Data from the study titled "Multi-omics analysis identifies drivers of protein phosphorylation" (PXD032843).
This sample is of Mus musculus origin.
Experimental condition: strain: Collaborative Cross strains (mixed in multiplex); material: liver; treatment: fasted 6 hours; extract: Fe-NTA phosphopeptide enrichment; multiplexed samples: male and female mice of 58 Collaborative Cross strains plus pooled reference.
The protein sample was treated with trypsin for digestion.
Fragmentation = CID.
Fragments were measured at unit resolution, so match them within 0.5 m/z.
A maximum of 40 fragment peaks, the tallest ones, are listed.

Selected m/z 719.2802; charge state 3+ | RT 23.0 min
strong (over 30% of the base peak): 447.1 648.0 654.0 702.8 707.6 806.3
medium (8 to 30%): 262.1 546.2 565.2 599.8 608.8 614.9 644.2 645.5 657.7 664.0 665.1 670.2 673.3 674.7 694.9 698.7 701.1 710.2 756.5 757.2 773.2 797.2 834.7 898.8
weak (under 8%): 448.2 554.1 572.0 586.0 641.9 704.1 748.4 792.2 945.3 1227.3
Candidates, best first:
  (tmt)-LADDEGDS(ph)DSES(ph)VGQSR, 0.90
  (tmt)-LADDEGDSDS(ph)ES(ph)VGQSR, 0.05
Localization is not certain.
Mass error: -0.3 ppm
Matched intensity: 45%
Bonds covered: 9 of 16
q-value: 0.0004
From protein: Tyrosine-protein kinase BAZ1B (Baz1b, Q9Z277)
Residues: 1457-1473
Marked peaks under the best match:
447.1: y4
806.3: b13-H3PO4 2+ or b12 2+
707.6: y13-H3PO4 2+
757.2: y13 2+ or b12-H3PO4 2+
898.8: b15-H3PO4 2+ or y16-NH3 2+
608.8: b10-H3PO4 2+
657.7: b10 2+
664.0: y11 2+
773.2: b5
673.3: b11-H3PO4 2+
262.1: y2
565.2: b9-H3PO4 2+
834.7: b14-H3PO4 2+
546.2: y5
644.2: b4
448.2: y4 M+1
1227.3: b9
945.3: b7